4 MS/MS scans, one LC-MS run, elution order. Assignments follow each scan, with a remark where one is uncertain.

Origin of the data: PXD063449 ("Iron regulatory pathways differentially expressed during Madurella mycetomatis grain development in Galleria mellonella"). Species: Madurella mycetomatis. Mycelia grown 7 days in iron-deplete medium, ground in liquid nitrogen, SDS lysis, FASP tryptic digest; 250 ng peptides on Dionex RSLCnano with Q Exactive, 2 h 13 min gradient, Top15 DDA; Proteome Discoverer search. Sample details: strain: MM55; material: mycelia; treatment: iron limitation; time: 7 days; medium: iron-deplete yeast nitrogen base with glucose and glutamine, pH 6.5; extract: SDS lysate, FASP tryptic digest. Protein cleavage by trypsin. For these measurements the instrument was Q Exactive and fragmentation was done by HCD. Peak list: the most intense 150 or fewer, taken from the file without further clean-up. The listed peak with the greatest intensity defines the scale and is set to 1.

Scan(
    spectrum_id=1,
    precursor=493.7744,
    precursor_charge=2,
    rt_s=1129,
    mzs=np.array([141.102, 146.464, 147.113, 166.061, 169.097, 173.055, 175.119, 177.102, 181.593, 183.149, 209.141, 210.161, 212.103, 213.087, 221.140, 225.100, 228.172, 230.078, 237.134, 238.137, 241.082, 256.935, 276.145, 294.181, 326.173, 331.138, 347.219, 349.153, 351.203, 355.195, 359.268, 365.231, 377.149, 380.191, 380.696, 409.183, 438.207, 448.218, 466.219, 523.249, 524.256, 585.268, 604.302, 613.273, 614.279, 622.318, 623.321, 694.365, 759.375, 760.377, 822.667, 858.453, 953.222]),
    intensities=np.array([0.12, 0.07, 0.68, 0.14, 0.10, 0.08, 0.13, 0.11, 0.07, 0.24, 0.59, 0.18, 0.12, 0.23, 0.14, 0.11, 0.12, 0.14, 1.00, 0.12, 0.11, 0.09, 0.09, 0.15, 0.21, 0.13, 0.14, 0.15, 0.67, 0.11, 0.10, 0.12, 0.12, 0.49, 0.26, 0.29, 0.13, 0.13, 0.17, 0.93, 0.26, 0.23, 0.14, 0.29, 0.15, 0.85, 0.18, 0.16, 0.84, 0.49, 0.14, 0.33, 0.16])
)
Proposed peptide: KVHVGDGFK, 0.99
Ion assignments: 237.134 int(VH), 523.249 y5, 622.318 y6, 759.375 y7, 147.113 y1, 351.203 y3, 209.141 int(VH-28), 760.377 y7 M+1, 380.191 y7(2+), 858.453 y8, 409.183 int(HVGD), 380.696 y7(2+) M+1, 524.256 y5 M+1, 623.321 y6 M+1, 210.161 b2-18, 294.181 y2, 347.219 b3-18, 230.078 int(GDG), 604.302 y6-18, 448.218 y4-18, 238.137 int(VH) M+1, 365.231 b3, 228.172 b2, 173.055 int(GD)

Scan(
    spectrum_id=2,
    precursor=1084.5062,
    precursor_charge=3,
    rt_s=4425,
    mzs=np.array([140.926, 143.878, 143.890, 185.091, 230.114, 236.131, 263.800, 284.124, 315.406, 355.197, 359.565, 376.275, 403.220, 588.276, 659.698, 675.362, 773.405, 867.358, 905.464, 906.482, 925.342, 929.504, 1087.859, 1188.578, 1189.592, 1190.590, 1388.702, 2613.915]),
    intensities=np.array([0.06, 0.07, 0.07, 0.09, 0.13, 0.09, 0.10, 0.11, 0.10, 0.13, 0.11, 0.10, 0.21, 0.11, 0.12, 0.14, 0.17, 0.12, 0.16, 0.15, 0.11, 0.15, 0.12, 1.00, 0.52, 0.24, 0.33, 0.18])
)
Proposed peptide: GNFKESNFNHAMSLIEQNKGSDPADWNAK as its M+2 isotope, 0.40; alternatively RYKTQQLVANTEDADSANTSIFDEEYNK as its M+1 isotope, 0.05
Ion assignments for the leading candidate: 1188.578 y11, 1189.592 y11 M+1, 1190.590 y11 M+2, 588.276 b10(2+), 284.124 int(DPA)

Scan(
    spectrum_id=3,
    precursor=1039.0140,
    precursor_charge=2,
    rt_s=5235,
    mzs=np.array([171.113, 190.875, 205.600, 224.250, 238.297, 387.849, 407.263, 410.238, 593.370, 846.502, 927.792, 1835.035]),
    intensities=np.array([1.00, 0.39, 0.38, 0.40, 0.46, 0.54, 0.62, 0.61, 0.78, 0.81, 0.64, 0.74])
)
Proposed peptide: GLADVEDN[Deamidated]GVEMGPVSVFLK, 0.60
Ion assignments: 171.113 b2, 846.502 y8, 593.370 y5, 407.263 y3

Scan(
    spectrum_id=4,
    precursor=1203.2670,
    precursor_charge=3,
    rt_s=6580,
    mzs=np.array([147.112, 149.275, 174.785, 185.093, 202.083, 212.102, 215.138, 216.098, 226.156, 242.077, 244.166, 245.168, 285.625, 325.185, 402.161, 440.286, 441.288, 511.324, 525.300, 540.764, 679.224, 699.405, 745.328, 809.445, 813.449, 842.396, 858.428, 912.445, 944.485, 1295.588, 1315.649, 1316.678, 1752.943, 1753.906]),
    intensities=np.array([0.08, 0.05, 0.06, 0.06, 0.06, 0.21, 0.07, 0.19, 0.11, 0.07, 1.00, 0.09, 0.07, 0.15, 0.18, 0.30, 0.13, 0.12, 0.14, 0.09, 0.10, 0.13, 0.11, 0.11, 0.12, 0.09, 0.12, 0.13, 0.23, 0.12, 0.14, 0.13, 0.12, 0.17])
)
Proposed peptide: NTGEITELAGC[Carbamidomethyl]DYLTISP[Oxidation]NLLEELMNSTAPVPK as its M+1 isotope, 0.70; alternatively NTGEITELAGC[Carbamidomethyl]DYLTISPNLLEELM[Oxidation]NSTAPVPK as its M+1 isotope, 0.15
Ion assignments for the leading candidate: 244.166 y2, 440.286 y4, 944.485 y9, 216.098 b2, 402.161 b4, 1315.649 y12, 441.288 y4 M+1, 699.405 y7, 858.428 b8, 813.449 y8, 511.324 y5, 745.328 b7, 226.156 y2-18, 245.168 y2 M+1, 147.112 y1, 215.138 int(IT), 202.083 int(NS)